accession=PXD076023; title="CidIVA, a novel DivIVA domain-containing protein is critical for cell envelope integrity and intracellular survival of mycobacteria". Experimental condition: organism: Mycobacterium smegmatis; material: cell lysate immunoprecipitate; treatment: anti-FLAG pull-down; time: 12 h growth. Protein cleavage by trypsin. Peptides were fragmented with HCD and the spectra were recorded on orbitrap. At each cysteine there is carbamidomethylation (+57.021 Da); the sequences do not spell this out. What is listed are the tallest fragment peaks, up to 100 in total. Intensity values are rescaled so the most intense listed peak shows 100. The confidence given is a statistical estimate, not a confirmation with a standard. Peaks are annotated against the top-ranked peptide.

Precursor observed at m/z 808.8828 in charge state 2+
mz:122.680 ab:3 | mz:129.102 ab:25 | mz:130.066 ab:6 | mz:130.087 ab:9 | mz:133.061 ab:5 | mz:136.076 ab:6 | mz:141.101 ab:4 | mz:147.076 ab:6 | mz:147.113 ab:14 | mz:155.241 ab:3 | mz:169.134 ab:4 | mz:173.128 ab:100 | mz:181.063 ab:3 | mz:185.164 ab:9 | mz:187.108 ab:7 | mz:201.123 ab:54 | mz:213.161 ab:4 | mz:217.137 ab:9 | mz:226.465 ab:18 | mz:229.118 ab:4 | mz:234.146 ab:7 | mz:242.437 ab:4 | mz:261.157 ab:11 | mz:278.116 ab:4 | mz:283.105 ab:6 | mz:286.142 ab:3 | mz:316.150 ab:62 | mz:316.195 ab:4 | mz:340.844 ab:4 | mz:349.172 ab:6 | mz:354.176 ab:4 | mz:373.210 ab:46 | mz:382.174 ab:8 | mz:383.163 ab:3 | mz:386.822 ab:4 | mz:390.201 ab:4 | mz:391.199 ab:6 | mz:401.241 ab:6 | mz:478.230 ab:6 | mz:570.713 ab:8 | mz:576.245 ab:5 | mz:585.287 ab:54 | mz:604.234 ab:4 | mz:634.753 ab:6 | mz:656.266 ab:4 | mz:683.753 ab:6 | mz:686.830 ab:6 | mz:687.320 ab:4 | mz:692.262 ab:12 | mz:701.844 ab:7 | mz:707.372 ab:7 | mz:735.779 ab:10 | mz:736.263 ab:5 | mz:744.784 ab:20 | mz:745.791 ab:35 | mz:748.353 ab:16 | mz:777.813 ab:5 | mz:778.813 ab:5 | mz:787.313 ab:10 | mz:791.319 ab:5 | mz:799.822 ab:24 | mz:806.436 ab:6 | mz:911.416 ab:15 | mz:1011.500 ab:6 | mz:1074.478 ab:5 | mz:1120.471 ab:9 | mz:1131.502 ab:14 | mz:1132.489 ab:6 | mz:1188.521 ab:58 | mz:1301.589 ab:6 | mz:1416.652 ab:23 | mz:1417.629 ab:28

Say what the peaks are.
147.113 (y(1) +K) | 373.210 (y(3) +PE) | 585.287 (y(5) +PD) | 748.353 (y(6) +Y) | 911.416 (y(7) +Y) | 1074.478 (y(8) +Y) | 1131.502 (y(9) +G) | 1188.521 (y(10) +G) | 201.123 (b(2) +TV) | 316.150 (b(3) +D) | 129.102 (y(1)-H2O) | 130.087 (y(1)-NH3) | 173.128 (a(2)) | 229.118 (internal DI) | 278.116 (internal GGY) | 286.142 (internal DIG) | 391.199 (internal IGGY) | 136.076 (immonium Y)

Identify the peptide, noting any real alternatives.
1. TVDIGGYYYPDPEK [90%]

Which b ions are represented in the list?
b2 and b3.

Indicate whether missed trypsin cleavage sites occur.
There are none.

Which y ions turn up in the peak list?
y1, y3, y5, y6, y7, y8, y9 and y10.